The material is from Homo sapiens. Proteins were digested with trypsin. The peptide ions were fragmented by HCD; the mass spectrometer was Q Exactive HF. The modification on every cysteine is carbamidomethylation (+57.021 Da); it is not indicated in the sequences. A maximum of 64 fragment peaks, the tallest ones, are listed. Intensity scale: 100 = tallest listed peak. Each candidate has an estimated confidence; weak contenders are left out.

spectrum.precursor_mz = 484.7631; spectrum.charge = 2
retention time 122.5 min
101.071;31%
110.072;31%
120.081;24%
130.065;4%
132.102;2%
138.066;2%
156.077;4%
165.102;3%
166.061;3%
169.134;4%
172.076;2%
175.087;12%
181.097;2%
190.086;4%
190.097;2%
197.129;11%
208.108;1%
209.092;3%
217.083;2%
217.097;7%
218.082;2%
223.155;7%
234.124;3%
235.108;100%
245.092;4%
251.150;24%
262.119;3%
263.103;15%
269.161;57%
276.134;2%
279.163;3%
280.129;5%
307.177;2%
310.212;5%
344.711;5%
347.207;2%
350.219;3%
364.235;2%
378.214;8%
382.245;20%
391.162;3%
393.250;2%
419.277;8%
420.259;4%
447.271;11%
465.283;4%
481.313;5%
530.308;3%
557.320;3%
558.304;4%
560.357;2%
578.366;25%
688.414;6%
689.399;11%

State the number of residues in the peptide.
Residues: 8.

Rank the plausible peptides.
DFQPVLHL
Est. probability: 99%
Also possible: none found

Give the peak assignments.
101.07 [imm Q], 110.07 [imm H], 120.08 [imm F], 132.10 [y1], 169.13 [PV-CO internal], 197.13 [PV internal], 235.11 [a2], 245.09 [b2-H2O], 251.15 [y2-H2O], 263.10 [b2], 269.16 [y2], 276.13 [FQ internal], 310.21 [PVL internal], 350.22 [VLH internal], 364.24 [y3-H2O], 382.25 [y3], 391.16 [b3], 447.27 [PVLH internal], 481.31 [y4], 578.37 [y5], 689.40 [y6-NH3]

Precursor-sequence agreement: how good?
Error -1.1 ppm vs. calculated m/z 484.7636.